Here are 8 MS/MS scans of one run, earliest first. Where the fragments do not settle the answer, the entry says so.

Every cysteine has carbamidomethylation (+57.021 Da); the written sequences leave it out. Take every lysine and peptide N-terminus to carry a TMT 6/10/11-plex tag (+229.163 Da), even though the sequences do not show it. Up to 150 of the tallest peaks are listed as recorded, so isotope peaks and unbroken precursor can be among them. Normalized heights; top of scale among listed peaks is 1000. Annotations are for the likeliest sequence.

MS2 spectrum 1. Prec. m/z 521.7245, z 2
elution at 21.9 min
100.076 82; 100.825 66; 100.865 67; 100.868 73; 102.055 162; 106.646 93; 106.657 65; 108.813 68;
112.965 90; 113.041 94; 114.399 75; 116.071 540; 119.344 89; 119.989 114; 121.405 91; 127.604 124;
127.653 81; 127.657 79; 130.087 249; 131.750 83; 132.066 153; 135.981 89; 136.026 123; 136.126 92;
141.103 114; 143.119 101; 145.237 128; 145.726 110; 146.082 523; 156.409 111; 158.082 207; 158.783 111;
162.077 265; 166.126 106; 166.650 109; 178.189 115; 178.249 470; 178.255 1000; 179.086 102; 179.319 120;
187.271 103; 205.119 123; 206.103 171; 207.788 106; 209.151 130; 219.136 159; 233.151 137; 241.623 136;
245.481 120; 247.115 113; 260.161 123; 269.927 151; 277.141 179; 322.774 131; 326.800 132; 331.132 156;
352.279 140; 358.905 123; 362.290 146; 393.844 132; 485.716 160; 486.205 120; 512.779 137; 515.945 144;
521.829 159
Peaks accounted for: none
Proposed peptide: none found

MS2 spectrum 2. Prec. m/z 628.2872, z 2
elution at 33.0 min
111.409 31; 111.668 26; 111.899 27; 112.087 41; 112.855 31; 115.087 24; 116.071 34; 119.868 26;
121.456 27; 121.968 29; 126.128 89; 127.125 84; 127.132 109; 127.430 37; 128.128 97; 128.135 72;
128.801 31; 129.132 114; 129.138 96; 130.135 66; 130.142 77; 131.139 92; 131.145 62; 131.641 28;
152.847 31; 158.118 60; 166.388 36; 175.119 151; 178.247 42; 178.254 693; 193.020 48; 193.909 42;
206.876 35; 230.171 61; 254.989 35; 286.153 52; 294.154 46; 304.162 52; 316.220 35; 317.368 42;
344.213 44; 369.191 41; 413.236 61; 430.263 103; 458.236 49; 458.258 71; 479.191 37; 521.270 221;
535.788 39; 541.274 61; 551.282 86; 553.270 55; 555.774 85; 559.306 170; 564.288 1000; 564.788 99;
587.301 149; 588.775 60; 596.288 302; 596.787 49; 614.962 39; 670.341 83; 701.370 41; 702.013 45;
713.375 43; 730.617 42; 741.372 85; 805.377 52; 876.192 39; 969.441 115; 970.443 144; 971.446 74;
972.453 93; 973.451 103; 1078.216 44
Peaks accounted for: 112.087 = Imm-R-NH3, 126.128 = tag reporter, 127.125 = tag reporter, 127.132 = tag reporter, 128.128 = tag reporter, 128.135 = tag reporter, 129.132 = tag reporter, 129.138 = tag reporter, 130.135 = tag reporter, 130.142 = tag reporter, 131.139 = tag reporter, 131.145 = tag reporter, 175.119 = y1, 230.171 = intact tag, 286.153 = y2-H2O, 304.162 = y2, 316.220 = a1, 344.213 = b1, 430.263 = a2, 458.236 = y4-CH4SO, 458.258 = b2, 559.306 = a3, 587.301 = b3, 596.288 = prec-CH4SO++, 596.787 = prec-CH4SO++ iso1, 670.341 = b4-CH4SO, 741.372 = b5-CH4SO, 805.377 = b5
Proposed peptide: NNEM[+15.9949]AM[+15.9949]ER (prob. 0.90)
Modified residues: oxidation on M4 and oxidation on M6; Mass error: +5.0 ppm; Explained intensity: 38%; Protein: Fructose-1,6-bisphosphatase (Dhaf_4837, B8FZ80)

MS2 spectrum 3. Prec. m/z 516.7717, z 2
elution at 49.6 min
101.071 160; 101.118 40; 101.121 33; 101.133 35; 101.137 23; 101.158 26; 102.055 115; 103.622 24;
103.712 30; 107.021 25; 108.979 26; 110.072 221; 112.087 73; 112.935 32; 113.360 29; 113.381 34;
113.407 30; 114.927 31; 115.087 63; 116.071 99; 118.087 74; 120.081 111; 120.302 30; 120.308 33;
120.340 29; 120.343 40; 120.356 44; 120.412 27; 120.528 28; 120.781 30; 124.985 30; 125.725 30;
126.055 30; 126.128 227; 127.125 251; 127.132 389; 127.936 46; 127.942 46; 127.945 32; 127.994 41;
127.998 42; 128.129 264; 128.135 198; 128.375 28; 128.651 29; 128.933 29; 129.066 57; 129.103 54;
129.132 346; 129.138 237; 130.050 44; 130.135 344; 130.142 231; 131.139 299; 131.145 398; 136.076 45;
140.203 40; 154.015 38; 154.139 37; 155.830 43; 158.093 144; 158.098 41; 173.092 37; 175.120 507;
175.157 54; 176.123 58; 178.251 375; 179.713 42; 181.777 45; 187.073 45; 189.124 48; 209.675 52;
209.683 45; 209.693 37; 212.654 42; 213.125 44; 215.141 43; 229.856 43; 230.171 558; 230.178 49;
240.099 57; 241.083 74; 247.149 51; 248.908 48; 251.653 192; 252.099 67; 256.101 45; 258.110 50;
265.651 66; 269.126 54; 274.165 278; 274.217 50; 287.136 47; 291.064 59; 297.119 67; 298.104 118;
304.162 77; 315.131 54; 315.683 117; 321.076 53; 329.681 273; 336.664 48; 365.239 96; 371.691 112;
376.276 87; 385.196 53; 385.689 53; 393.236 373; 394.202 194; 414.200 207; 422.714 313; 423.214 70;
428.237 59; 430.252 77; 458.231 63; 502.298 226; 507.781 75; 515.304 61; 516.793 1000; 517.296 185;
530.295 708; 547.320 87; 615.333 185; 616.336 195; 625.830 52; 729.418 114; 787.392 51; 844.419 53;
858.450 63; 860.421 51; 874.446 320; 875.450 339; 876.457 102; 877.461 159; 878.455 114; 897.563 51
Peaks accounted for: none
Proposed peptide: no reliable match

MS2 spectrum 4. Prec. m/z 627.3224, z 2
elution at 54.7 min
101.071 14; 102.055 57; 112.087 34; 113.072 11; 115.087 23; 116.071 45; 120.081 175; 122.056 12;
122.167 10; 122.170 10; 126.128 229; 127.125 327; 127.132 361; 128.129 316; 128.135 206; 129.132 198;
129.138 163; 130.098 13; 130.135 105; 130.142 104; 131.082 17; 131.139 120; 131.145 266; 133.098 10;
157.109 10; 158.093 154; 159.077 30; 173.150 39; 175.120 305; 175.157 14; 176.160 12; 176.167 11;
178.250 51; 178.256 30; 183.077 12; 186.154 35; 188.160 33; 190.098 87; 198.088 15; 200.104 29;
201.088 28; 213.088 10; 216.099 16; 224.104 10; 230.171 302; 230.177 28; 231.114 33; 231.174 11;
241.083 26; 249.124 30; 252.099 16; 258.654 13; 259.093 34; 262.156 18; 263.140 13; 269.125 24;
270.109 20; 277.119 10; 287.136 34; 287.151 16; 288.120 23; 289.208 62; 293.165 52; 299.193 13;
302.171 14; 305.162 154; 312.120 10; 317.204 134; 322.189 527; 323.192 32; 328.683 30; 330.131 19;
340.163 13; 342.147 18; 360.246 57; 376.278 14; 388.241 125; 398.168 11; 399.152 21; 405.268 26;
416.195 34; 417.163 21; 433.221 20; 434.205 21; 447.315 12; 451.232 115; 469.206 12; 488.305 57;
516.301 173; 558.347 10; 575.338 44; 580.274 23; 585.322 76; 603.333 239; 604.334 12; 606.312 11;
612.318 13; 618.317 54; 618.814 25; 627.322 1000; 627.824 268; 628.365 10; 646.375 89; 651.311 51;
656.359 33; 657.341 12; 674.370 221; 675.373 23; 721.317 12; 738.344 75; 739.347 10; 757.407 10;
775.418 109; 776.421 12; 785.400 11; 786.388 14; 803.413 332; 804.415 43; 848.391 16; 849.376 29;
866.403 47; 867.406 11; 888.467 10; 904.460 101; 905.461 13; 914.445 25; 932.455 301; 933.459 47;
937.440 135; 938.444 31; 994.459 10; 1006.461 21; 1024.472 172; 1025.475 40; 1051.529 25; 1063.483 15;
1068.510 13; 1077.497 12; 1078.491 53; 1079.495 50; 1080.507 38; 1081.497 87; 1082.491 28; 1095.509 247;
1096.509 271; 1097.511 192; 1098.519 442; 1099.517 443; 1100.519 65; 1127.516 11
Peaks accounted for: none
Proposed peptide: no reliable match

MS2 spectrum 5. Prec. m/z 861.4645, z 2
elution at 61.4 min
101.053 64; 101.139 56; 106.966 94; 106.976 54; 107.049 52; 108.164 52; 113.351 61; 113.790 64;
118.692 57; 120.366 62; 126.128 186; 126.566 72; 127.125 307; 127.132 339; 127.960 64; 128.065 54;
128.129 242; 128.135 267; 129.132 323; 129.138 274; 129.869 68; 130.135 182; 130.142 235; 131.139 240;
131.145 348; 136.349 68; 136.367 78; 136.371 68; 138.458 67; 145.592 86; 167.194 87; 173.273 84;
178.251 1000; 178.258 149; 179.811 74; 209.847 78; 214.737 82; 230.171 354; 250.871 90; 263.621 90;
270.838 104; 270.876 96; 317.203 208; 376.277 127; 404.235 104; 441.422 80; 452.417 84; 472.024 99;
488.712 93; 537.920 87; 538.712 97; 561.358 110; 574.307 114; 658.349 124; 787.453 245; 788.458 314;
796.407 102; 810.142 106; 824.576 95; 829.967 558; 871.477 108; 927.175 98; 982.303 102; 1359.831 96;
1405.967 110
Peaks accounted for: 126.128 = tag reporter, 127.125 = tag reporter, 127.132 = tag reporter, 128.129 = tag reporter, 128.135 = tag reporter, 129.132 = tag reporter, 129.138 = tag reporter, 130.135 = tag reporter, 130.142 = tag reporter, 131.139 = tag reporter, 131.145 = tag reporter, 230.171 = intact tag, 317.203 = b1, 376.277 = y1, 561.358 = y3, 574.307 = b3, 787.453 = y5, 871.477 = y6-NH3
Proposed peptide: SQEM[+15.9949]LTPEGQK (prob. 0.70)

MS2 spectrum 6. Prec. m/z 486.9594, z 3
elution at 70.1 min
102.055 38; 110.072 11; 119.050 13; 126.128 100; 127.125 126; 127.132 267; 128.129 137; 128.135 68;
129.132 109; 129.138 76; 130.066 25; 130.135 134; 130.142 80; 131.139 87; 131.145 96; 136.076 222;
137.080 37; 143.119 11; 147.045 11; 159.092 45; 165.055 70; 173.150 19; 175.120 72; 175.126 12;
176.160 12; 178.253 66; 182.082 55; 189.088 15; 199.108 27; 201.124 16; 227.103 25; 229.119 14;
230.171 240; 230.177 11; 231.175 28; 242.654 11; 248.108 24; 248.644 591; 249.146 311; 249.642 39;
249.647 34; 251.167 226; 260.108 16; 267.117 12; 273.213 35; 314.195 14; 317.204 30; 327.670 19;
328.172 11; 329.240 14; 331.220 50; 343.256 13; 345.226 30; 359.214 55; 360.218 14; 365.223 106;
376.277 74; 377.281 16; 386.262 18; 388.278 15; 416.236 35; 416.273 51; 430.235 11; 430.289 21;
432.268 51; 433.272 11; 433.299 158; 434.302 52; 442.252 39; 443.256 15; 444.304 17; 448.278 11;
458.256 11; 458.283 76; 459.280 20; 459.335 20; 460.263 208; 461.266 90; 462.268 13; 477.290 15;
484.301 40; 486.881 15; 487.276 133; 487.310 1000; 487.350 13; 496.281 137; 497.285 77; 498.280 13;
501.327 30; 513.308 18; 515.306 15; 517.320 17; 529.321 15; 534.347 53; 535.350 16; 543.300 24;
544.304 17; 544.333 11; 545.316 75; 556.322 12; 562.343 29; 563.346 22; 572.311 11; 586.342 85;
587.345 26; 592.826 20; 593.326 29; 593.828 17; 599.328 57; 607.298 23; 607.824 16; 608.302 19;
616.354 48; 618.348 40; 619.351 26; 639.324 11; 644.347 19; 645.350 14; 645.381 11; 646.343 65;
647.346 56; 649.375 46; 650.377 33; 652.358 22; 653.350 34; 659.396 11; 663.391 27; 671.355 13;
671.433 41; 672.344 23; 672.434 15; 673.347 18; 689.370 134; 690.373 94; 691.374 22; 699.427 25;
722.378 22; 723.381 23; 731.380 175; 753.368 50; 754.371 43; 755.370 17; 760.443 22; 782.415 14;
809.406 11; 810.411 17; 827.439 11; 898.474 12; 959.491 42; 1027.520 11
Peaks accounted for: none
Proposed peptide: no confident match

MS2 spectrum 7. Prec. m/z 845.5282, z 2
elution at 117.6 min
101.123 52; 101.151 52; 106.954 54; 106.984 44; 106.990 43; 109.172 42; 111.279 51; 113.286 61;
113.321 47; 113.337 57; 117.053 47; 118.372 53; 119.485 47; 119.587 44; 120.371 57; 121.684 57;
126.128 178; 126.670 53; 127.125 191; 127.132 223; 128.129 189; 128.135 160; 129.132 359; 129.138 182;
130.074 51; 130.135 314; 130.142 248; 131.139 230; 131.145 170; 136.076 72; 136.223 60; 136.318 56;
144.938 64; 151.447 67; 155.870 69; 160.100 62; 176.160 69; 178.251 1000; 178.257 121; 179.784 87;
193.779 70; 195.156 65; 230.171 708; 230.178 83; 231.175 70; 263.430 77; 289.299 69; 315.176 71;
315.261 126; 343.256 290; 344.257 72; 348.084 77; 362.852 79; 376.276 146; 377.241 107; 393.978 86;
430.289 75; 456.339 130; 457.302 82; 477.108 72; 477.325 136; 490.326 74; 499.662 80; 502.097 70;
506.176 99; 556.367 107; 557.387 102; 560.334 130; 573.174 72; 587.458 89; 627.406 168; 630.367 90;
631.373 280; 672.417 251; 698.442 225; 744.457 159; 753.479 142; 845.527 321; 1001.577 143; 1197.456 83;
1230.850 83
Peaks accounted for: 126.128 = tag reporter, 127.125 = tag reporter, 127.132 = tag reporter, 128.129 = tag reporter, 128.135 = tag reporter, 129.132 = tag reporter, 129.138 = tag reporter, 130.135 = tag reporter, 130.142 = tag reporter, 131.139 = tag reporter, 131.145 = tag reporter, 230.171 = intact tag, 231.175 = intact tag iso1, 315.261 = a1, 343.256 = b1, 344.257 = b1 iso1, 376.276 = y1, 456.339 = b2, 457.302 = y6-H2O++, 477.325 = y2, 557.387 = b3, 672.417 = b4, 845.527 = prec++, 1001.577 = b7
Proposed peptide: LLTDSLEVLTK (prob. 0.90)
Modified residues: only the fixed ones; Mass error: +5.2 ppm; Explained intensity: 48%; Protein: ATP phosphoribosyltransferase (hisG, B8FP18)

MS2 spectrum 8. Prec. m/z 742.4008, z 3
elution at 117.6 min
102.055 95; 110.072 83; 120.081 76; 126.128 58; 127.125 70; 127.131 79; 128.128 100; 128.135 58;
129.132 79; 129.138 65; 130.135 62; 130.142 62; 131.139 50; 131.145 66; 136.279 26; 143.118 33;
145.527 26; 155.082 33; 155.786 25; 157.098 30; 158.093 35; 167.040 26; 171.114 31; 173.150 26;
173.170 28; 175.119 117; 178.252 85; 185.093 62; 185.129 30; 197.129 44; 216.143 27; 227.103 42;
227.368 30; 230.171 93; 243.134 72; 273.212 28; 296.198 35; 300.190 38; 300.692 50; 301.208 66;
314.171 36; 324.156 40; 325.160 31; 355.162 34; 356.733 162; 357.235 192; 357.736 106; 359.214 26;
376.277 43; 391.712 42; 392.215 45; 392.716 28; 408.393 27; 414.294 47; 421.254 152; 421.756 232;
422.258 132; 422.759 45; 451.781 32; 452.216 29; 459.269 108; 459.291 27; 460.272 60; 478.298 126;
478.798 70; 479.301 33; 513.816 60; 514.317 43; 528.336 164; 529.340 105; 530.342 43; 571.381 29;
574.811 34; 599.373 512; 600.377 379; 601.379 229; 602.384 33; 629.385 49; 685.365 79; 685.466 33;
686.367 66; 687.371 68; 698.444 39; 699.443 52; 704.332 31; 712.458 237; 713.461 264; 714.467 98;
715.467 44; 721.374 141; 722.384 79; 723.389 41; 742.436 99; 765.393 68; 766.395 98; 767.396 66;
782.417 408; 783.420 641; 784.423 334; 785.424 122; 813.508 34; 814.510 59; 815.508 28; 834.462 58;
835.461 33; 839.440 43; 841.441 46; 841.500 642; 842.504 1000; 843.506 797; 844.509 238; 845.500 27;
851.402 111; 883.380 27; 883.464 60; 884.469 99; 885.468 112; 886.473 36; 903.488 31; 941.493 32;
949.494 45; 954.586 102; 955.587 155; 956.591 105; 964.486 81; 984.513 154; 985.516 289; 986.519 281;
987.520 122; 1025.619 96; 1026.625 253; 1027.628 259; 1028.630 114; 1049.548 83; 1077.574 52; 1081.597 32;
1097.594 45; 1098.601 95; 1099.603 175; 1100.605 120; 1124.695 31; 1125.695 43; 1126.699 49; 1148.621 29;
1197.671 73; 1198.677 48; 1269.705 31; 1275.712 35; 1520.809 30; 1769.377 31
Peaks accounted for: 102.055 = Imm-E, 120.081 = Imm-F, 126.128 = tag reporter, 127.125 = tag reporter, 127.131 = tag reporter, 128.128 = tag reporter, 128.135 = tag reporter, 129.132 = tag reporter, 129.138 = tag reporter, 130.135 = tag reporter, 130.142 = tag reporter, 131.139 = tag reporter, 131.145 = tag reporter, 158.093 = y1-NH3, 175.119 = y1, 230.171 = intact tag, 687.371 = y13-H2O++, 704.332 = y7, 721.374 = b4, 722.384 = b4 iso1, 723.389 = b4 iso2, 834.462 = b5, 835.461 = b5 iso1, 851.402 = y8, 903.488 = b6-H2O, 964.486 = y9, 1049.548 = b7, 1077.574 = y10, 1148.621 = b8
Proposed peptide: FQSEISQVILFSAANEGR (prob. 0.90)
Modified residues: only the fixed ones; Mass error: +5.2 ppm; Explained intensity: 13%; Protein: Cobalt transport protein (Dhaf_3887, B8FSB5)
Further peaks fit a co-eluting peptide: ALNALELAVLTTPPEQGVR [z=3] - 414.294 = b2, 459.269 = y4, 528.336 = b3, 599.373 = b4, 685.365 = y6, 712.458 = b5, 782.417 = y7, 841.500 = b6, 883.464 = y8, 954.586 = b7, 984.513 = y9, 1025.619 = b8, 1097.594 = y10, 1124.695 = b9

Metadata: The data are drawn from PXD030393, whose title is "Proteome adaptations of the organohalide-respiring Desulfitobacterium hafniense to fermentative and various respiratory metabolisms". The material is from Desulfitobacterium hafniense DCB-2. Conditions of this sample: strain: DCB-2; material: cells; extract: OFF-Gel peptide fraction; fraction: 02. The proteins were cleaved with trypsin. Recorded with HCD fragmentation (instrument: Orbitrap Fusion Lumos).